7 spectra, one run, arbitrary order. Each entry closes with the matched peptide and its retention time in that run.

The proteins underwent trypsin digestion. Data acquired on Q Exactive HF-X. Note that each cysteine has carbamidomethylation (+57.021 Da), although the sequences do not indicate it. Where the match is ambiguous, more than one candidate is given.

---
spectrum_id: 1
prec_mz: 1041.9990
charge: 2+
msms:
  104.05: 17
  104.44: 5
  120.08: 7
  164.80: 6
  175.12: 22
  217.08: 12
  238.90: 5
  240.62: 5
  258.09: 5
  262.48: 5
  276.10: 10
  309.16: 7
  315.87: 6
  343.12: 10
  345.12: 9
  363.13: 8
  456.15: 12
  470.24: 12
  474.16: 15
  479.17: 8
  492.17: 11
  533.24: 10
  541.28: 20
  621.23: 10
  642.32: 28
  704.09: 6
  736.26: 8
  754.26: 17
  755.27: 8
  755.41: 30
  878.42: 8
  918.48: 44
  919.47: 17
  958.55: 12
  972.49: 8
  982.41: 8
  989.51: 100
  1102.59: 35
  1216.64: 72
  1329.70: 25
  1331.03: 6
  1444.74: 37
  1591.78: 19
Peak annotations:
m/z 175.12: y1
m/z 470.24: y4
m/z 541.28: y5
m/z 642.32: y6
m/z 755.41: y7
m/z 918.48: y8
m/z 989.51: y9
m/z 1102.59: y10
m/z 1216.64: y11
m/z 1329.70: y12
m/z 1444.74: y13
m/z 276.10: b3
m/z 363.13: b4
m/z 492.17: b5
m/z 754.26: b7
m/z 972.49: y9-NH3
m/z 258.09: b3-H2O
m/z 345.12: b4-H2O
m/z 474.16: b5-H2O
m/z 621.23: b6-H2O
m/z 736.26: b7-H2O
m/z 217.08: int(SE)
m/z 479.17: int(SEFD)
m/z 104.05: immonium M
m/z 120.08: immonium F
Rank 1: SGMSEFDINLAYLTATGHR (99%)
Retention time: 51.5 min

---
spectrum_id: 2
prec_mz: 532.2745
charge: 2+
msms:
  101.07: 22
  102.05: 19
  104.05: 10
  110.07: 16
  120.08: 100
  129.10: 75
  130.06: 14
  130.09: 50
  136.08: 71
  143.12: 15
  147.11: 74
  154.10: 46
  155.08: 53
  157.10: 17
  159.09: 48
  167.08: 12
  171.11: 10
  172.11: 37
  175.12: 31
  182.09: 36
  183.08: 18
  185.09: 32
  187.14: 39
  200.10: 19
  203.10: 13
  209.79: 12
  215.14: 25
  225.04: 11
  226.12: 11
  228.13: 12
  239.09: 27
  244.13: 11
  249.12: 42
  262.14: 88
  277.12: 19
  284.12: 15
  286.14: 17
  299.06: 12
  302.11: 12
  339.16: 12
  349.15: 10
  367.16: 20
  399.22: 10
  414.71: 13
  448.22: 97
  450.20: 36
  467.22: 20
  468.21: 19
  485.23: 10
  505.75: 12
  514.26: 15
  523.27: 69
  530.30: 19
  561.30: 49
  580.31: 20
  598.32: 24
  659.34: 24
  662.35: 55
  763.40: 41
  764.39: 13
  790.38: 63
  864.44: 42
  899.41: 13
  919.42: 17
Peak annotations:
m/z 147.11: y1
m/z 262.14: y2
m/z 448.22: y3
m/z 561.30: y4
m/z 662.35: y5
m/z 763.40: y6
m/z 864.44: y7
m/z 200.10: b2
m/z 129.10: y1-H2O
m/z 130.09: y1-NH3
m/z 244.13: y2-H2O
m/z 182.09: b2-H2O
m/z 183.08: b2-NH3
m/z 284.12: b3-NH3
m/z 485.23: b5-H2O
m/z 598.32: b6-H2O
m/z 899.41: b8-H2O
m/z 101.07: a1
m/z 172.11: a2
m/z 523.27: p-H2O++
m/z 185.09: int(TT-H2O)
m/z 187.14: int(TL-CO)
m/z 203.10: int(TT)
m/z 215.14: int(TL)
m/z 302.11: int(WD)
m/z 159.09: immonium W
Rank 1: QATTTLWDK (99%)
Retention time: 33.1 min

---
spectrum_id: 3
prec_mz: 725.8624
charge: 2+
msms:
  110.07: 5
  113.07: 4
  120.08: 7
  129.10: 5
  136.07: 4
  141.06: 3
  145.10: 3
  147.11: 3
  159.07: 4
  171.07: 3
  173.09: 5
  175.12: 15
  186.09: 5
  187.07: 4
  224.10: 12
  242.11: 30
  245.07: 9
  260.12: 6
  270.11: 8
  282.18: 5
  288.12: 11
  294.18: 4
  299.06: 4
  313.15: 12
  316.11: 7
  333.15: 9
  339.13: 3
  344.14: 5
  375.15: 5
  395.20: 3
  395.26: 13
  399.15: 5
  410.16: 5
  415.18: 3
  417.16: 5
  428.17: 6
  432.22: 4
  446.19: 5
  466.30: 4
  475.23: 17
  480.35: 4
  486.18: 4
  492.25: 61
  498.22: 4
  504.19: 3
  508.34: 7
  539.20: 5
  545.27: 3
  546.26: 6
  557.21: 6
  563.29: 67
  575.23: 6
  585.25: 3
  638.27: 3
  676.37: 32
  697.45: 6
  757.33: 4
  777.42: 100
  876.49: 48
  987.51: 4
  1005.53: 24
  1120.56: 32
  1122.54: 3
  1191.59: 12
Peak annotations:
m/z 175.12: y1
m/z 395.20: y3
m/z 492.25: y4
m/z 563.29: y5
m/z 676.37: y6
m/z 777.42: y7
m/z 876.49: y8
m/z 1005.53: y9
m/z 1120.56: y10
m/z 1191.59: y11
m/z 159.07: b2
m/z 260.12: b3
m/z 446.19: b5
m/z 575.23: b6
m/z 475.23: y4-NH3
m/z 546.26: y5-NH3
m/z 141.06: b2-H2O
m/z 242.11: b3-H2O
m/z 313.15: b4-H2O
m/z 428.17: b5-H2O
m/z 557.21: b6-H2O
m/z 757.33: b8-H2O
m/z 145.10: int(TA-CO)
m/z 173.09: int(TA)
m/z 187.07: int(AD)
m/z 245.07: int(DE)
m/z 270.11: int(TAD-H2O)
m/z 282.18: int(IAP)
m/z 288.12: int(TAD)
m/z 316.11: int(ADE)
m/z 344.14: int(DEV)
m/z 375.15: int(STAD)
m/z 415.18: int(ADEV)
m/z 417.16: int(TADE)
m/z 136.07: immonium Y
Rank 1: ASTADEVTIAPGYR (99%)
Retention time: 33.8 min

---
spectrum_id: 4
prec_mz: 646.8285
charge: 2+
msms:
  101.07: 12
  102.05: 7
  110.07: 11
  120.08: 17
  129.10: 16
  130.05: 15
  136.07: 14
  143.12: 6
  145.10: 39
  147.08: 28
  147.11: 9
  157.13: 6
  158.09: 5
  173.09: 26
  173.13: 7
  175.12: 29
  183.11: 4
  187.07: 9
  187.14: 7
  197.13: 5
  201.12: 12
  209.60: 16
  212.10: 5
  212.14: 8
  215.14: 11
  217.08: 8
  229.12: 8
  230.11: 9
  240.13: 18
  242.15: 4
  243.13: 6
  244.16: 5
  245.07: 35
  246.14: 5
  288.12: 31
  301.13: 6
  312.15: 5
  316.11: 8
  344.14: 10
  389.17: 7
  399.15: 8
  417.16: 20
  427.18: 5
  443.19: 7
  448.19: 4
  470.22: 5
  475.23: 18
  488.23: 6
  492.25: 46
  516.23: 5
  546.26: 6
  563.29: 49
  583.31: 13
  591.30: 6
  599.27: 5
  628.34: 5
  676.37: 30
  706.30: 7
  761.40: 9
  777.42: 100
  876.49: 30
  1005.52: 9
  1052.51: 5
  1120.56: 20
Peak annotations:
m/z 175.12: y1
m/z 492.25: y4
m/z 563.29: y5
m/z 676.37: y6
m/z 777.42: y7
m/z 876.49: y8
m/z 1005.52: y9
m/z 1120.56: y10
m/z 173.09: b2
m/z 288.12: b3
m/z 417.16: b4
m/z 516.23: b5
m/z 158.09: y1-NH3
m/z 475.23: y4-NH3
m/z 546.26: y5-NH3
m/z 399.15: b4-H2O
m/z 599.27: b6-H2O
m/z 145.10: a2
m/z 389.17: a4
m/z 488.23: a5
m/z 173.13: int(VT-CO)
m/z 183.11: int(VT-H2O)
m/z 187.07: int(AD)
m/z 187.14: int(TI-CO)
m/z 197.13: int(TI-H2O)
m/z 201.12: int(VT)
m/z 215.14: int(TI)
m/z 217.08: int(DE-CO)
m/z 229.12: int(EV)
m/z 245.07: int(DE)
m/z 316.11: int(ADE)
m/z 344.14: int(DEV)
m/z 102.05: immonium E
m/z 136.07: immonium Y
Rank 1: TADEVTIAPGYR (99%)
Retention time: 33.3 min

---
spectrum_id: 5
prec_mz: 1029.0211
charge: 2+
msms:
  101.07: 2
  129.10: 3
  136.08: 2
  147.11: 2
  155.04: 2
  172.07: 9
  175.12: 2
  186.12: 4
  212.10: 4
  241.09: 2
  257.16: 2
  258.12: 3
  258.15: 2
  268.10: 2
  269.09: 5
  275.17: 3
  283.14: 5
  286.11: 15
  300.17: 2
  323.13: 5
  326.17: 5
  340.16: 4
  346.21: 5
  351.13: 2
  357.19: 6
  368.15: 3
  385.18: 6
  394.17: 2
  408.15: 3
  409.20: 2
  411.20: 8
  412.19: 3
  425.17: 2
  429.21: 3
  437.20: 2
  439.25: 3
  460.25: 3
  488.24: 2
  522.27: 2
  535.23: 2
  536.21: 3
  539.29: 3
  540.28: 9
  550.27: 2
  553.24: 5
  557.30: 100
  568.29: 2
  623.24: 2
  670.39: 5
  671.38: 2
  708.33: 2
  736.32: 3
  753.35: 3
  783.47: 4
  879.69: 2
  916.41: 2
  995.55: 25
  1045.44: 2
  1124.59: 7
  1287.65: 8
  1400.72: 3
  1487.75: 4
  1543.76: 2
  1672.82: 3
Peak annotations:
m/z 147.11: y1
m/z 275.17: y2
m/z 346.21: y3
m/z 460.25: y4
m/z 557.30: y5
m/z 670.39: y6
m/z 783.47: y7
m/z 995.55: y9
m/z 1124.59: y10
m/z 1287.65: y11
m/z 1400.72: y12
m/z 1487.75: y13
m/z 1672.82: y15
m/z 172.07: b2
m/z 286.11: b3
m/z 385.18: b4
m/z 129.10: y1-H2O
m/z 257.16: y2-H2O
m/z 258.15: y2-NH3
m/z 540.28: y5-NH3
m/z 155.04: b2-NH3
m/z 268.10: b3-H2O
m/z 269.09: b3-NH3
m/z 368.15: b4-NH3
m/z 425.17: b5-NH3
m/z 553.24: b6-NH3
m/z 753.35: b8-NH3
m/z 916.41: b9-NH3
m/z 258.12: a3
m/z 357.19: a4
m/z 212.10: int(PN)
m/z 283.14: int(PNA)
m/z 326.17: int(PDL)
m/z 411.20: int(PNAQ)
m/z 439.25: int(PDLI)
m/z 101.07: immonium Q
m/z 136.08: immonium Y
Rank 1: GNNVGQSLYEPDLIPNAQK (98%)
Retention time: 43.3 min

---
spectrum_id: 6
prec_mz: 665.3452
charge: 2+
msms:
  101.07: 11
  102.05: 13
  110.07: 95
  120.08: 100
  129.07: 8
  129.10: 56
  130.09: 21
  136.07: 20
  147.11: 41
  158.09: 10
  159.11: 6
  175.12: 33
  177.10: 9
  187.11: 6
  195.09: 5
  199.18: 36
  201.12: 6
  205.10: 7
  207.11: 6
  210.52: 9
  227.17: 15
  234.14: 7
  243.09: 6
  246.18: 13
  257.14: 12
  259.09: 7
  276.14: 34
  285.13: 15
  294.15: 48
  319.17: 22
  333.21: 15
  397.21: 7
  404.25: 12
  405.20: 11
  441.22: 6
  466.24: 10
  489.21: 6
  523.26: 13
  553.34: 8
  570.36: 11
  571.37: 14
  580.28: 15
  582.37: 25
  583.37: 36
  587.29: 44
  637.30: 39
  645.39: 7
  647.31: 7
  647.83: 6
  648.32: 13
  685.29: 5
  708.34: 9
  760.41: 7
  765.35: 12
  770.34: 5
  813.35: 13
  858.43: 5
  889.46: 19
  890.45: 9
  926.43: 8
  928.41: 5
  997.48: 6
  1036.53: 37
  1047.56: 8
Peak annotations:
m/z 147.11: y1
m/z 246.18: y2
m/z 333.21: y3
m/z 404.25: y4
m/z 645.39: y6
m/z 760.41: y7
m/z 889.46: y8
m/z 1036.53: y9
m/z 587.29: y10++
m/z 294.15: b3
m/z 441.22: b4
m/z 685.29: b6
m/z 813.35: b7
m/z 926.43: b8
m/z 997.48: b9
m/z 130.09: y1-NH3
m/z 276.14: b3-H2O
m/z 129.10: a2
m/z 159.11: int(SV-CO)
m/z 187.11: int(SV)
m/z 257.14: int(HF-CO)
m/z 285.13: int(HF)
m/z 101.07: immonium Q
m/z 102.05: immonium E
m/z 110.07: immonium H
m/z 120.08: immonium F
Rank 1: GVHFEDQLASVK (99%)
Retention time: 34.2 min

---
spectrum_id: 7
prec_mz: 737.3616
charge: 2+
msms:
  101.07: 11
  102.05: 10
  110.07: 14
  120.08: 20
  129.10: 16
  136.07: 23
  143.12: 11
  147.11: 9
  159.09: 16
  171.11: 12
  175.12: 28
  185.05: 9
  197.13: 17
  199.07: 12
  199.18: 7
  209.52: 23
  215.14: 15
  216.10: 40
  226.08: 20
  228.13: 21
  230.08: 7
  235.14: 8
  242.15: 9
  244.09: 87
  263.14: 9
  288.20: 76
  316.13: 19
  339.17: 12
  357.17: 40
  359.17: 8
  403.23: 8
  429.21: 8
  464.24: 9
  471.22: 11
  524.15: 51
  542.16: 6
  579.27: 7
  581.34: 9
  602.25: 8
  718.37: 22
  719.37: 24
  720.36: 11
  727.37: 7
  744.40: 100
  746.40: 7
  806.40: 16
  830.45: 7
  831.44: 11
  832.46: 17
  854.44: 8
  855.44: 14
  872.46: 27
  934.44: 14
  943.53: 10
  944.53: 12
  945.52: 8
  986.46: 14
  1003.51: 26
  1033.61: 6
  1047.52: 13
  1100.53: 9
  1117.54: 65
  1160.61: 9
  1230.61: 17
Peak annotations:
m/z 175.12: y1
m/z 288.20: y2
m/z 403.23: y3
m/z 744.40: y6
m/z 872.46: y7
m/z 1003.51: y8
m/z 1117.54: y9
m/z 1230.61: y10
m/z 244.09: b2
m/z 357.17: b3
m/z 471.22: b4
m/z 602.25: b5
m/z 727.37: y6-NH3
m/z 855.44: y7-NH3
m/z 986.46: y8-NH3
m/z 1100.53: y9-NH3
m/z 226.08: b2-H2O
m/z 339.17: b3-H2O
m/z 216.10: a2
m/z 228.13: int(IN)
m/z 359.17: int(INM)
m/z 101.07: immonium Q
m/z 102.05: immonium E
Rank 1: NEINMQPIMDLR (99%)
Retention time: 47.1 min